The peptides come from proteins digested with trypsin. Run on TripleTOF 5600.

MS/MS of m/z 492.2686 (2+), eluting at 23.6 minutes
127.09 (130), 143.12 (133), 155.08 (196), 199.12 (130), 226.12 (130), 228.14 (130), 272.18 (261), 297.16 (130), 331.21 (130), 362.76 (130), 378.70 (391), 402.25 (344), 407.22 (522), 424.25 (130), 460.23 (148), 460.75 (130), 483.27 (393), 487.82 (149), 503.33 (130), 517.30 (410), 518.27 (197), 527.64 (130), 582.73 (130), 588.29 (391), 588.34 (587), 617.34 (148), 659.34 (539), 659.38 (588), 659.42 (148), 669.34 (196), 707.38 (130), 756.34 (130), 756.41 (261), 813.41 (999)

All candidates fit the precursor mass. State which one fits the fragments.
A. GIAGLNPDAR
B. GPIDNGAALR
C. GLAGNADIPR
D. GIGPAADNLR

Option: D; peptide: GIGPAADNLR. Matching b and y ions: 2 for A, 1 for B, 3 for C and 8 for D.

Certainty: 0.99
Fragment annotation: 127.09 is int GP-CO, 143.12 is a(2)+, 155.08 is int GP, 226.12 is int GPA, 228.14 is b(3)+, 297.16 is int GPAA, 378.70 is y(7)++, 402.25 is y(3)+, 407.22 is y(8)++, 483.27 is parent-H2O++, 588.29 is y(5)+, 659.34 is y(6)+, 756.41 is y(7)+, 813.41 is y(8)+